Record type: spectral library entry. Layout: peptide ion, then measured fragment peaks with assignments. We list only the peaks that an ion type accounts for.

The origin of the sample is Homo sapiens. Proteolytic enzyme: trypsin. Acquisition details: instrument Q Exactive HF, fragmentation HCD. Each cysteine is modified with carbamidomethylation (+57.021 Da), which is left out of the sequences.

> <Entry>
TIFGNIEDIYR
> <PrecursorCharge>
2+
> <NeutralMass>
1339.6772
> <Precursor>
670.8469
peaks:
- 102.055	12 "imm(E)"
- 120.081	76 "imm(F)"
- 136.076	42 "imm(Y)"
- 175.119	25 "y1"
- 187.144	100 "a2"
- 197.128	7 "b2-18"
- 200.139	6 "int NI-28"
- 215.139	30 "b2"
- 228.135	8 "int NI"
- 285.156	6 "int GNI"
- 319.140	7 "int FGN"
- 451.265	6 "y3"
- 566.292	9 "y4"
- 695.337	16 "y5"
- 808.424	10 "y6"
- 922.458	7 "y7"
- 979.485	24 "y8"
- 1108.544	6 "y9-18"
- 1126.553	54 "y9"
Estimated confidence: 0.99

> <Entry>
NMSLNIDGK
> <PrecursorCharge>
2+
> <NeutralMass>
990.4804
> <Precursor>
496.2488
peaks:
- 104.053	39 "imm(M)"
- 129.102	100 "y1-18"
- 130.086	38 "y1-17"
- 147.113	62 "y1"
- 204.134	39 "y2"
- 218.096	40 "a2"
- 246.090	19 "b2"
- 315.166	16 "int SLN"
- 319.160	28 "y3"
- 432.248	15 "y4"
- 546.289	22 "y5"
- 659.371	19 "y6"
- 746.404	64 "y7"
Estimated confidence: 0.99